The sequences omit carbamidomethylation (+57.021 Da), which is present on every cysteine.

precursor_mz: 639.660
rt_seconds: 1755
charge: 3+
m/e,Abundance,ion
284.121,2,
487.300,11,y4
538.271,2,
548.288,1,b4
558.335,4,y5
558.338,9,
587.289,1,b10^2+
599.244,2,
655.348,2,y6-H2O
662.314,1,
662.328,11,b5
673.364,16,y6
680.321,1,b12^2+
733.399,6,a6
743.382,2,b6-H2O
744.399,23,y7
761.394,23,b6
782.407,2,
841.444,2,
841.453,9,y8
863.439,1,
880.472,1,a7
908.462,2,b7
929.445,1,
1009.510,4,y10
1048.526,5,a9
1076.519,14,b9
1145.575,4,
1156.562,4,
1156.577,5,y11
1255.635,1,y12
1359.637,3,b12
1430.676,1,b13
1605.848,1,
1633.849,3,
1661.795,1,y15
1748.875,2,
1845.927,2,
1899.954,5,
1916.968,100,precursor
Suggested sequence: VRYENVFN[-17.0265]APADAPSKR, 0.75
Observed mass: 1915.958 Da

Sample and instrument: The analysed material came from Chryseobacterium nematophagum. Cleavage enzyme: trypsin. Measurements were performed with timsTOF HT as the instrument.